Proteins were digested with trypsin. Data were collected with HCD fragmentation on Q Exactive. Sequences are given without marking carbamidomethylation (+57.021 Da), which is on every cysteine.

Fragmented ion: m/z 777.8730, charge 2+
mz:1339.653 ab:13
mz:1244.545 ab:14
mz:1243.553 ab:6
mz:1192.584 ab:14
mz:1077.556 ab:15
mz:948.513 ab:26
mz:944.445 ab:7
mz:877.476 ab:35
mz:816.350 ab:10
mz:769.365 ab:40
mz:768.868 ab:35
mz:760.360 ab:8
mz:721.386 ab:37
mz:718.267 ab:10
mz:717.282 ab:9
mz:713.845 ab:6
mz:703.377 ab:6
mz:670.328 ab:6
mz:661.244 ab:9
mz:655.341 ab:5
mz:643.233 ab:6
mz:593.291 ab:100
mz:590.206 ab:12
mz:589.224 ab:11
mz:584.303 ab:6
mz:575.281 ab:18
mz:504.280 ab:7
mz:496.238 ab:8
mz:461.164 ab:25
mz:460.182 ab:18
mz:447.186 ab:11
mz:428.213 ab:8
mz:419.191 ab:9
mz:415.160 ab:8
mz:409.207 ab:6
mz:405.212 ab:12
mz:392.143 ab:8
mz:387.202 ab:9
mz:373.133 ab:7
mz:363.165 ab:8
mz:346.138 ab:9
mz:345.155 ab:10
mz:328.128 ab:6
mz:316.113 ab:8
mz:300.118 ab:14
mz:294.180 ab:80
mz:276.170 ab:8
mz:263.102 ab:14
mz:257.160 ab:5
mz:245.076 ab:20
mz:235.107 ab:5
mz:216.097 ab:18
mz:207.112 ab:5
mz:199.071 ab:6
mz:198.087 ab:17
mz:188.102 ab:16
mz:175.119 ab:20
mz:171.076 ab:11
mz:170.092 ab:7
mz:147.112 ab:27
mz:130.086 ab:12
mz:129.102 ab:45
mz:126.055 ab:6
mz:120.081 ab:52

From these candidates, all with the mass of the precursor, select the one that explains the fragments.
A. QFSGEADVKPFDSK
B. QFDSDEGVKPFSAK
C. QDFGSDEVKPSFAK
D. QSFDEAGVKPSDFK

QSFDEAGVKPSDFK, listed as D. Matched b and y ions by option: 7 for A, 3 for B, 2 for C and 15 for D.

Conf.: firm
Assigned peaks: imm(F) (120.081) | y1-H2O (129.102) | y1-NH3 (130.086) | y1 (147.112) | a2 (188.102) | b2-H2O (198.087) | b2-NH3 (199.071) | int(SF-CO) (207.112) | b2 (216.097) | int(SF) (235.107) | int(DE) (245.076) | int(FD) (263.102) | y2-H2O (276.170) | y2 (294.180) | int(PSD) (300.118) | int(DEA) (316.113) | b3-H2O (345.155) | b3-NH3 (346.138) | b3 (363.165) | int(DEAG) (373.133) | int(FDE) (392.143) | y3 (409.207) | int(KPSD) (428.213) | int(PSDF) (447.186) | b4-H2O (460.182) | b4-NH3 (461.164) | y4 (496.238) | y5-H2O (575.281) | b5-H2O (589.224) | b5-NH3 (590.206) | y5 (593.291) | b6-NH3 (661.244) | y12++ (670.328) | y6-H2O (703.377) | y13++ (713.845) | b7-H2O (717.282) | b7-NH3 (718.267) | y6 (721.386) | p-H2O++ (768.868) | p-NH3++ (769.365) | b8-H2O (816.350) | y8 (877.476) | b9-H2O (944.445) | y9 (948.513) | y10 (1077.556) | y11 (1192.584) | b12-H2O (1243.553) | b12-NH3 (1244.545) | y12 (1339.653)